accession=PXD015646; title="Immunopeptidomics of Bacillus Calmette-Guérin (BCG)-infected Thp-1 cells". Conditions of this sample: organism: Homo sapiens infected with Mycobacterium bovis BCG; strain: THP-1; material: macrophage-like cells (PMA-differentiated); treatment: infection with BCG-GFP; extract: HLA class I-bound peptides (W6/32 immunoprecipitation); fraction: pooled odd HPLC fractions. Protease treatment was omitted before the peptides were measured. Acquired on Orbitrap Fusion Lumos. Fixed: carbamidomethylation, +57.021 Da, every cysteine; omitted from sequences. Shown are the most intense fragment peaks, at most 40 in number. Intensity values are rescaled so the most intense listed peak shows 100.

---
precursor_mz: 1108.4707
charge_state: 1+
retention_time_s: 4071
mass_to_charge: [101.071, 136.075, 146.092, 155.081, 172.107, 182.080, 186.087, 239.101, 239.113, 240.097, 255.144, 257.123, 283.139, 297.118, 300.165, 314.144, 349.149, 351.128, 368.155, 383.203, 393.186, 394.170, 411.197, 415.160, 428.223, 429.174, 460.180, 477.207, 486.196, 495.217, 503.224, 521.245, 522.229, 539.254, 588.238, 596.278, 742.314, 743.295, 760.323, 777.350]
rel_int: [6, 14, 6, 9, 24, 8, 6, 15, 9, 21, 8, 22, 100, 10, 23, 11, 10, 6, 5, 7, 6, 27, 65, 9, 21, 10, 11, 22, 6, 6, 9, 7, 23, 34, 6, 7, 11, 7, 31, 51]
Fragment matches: 182.080: y(1); 239.101: y(2); 495.217: y(4); 777.350: y(7); 429.174: b(4); 486.196: b(5); 742.314: b(7); 349.149: y(3)-H2O; 477.207: y(4)-H2O; 760.323: y(7)-NH3; 283.139: PGQ internal; 314.144: GQQ internal; 411.197: PGQQ internal; 539.254: PGQQQ internal; 596.278: PGQQQG internal; 101.071: immonium Q; 136.075: immonium Y
Peptide: [Gln->pyro-Glu]-QGYPGQQQGY, confident, 99%
Modifications: cyclisation to pyroglutamate on the N-terminus; Molecular formula: C49H65N13O17; Calculated mass: 1107.4621 Da; Explained intensity: 59%; From protein: Protein SSXT (SS18, Q15532)